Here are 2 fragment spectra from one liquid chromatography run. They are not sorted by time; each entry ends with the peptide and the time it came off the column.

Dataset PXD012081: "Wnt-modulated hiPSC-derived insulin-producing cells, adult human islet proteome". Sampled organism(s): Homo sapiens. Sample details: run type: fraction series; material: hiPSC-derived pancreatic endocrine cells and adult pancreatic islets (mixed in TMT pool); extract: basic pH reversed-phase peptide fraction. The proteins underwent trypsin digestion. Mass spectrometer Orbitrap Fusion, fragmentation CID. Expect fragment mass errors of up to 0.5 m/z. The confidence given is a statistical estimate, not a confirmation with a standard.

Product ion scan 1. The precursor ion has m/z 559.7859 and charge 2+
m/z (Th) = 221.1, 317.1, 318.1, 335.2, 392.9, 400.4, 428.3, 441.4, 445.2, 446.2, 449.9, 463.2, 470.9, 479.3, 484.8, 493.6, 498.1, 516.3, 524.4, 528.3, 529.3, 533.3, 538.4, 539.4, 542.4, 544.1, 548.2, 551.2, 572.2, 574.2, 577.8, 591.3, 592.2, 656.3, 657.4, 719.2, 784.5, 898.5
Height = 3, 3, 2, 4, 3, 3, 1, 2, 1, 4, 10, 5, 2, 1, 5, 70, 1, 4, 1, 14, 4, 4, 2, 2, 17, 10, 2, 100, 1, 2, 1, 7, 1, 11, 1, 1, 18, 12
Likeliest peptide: (tmt)-GLQQQNSD
Chance of being right: 99%
Peak annotations:
| m/z | ion |
|---|---|
| 551.2 | p-H2O 2+ |
| 784.5 | b5 |
| 528.3 | b3 |
| 898.5 | b6 |
| 656.3 | b4 |
| 591.3 | y5 |
| 463.2 | y4 |
| 335.2 | y3 |
| 446.2 | y4-NH3 |
| 529.3 | b3 13C |
| 221.1 | y2 |
| 317.1 | y3-H2O |
| 400.4 | b2 |
| 574.2 | y5-NH3 |
| 592.2 | y5 13C |
| 657.4 | b4 13C |
Elution time: 9.5 minutes

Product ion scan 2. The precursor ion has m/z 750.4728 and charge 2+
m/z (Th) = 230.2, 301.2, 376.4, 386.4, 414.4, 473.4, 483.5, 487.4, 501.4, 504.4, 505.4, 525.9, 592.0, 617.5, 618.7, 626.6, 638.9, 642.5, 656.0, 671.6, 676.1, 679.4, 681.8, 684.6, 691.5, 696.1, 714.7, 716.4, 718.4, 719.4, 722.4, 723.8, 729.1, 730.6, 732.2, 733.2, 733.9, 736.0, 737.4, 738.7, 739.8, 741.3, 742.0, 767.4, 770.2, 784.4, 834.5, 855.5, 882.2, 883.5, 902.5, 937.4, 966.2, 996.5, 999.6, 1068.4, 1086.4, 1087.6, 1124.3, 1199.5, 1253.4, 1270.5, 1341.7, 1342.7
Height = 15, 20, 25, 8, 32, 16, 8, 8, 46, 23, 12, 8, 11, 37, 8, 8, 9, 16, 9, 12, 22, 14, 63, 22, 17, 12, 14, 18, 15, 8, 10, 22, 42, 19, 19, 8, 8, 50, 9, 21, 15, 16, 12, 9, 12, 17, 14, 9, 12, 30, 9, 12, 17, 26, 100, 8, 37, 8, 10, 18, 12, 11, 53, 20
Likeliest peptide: (tmt)-ALSPWVIQK(tmt)
Chance of being right: 99%
Peak annotations:
| m/z | ion |
|---|---|
| 999.6 | y6 |
| 501.4 | b3 |
| 617.5 | y3 |
| 1086.4 | y7 |
| 414.4 | b2 |
| 883.5 | b6 |
| 996.5 | b7 |
| 376.4 | y1 |
| 504.4 | y2 |
| 301.2 | b1 |
| 1199.5 | y8 |
| 716.4 | y4 |
| 784.4 | b5 |
| 473.4 | a3 |
| 741.3 | p-H2O 2+ |
| 902.5 | y5 |
| 1087.6 | y7 13C |
| 487.4 | y2-NH3 |
| 618.7 | y3 13C |
| 483.5 | b3-H2O |
| 386.4 | a2 |
Elution time: 118.8 minutes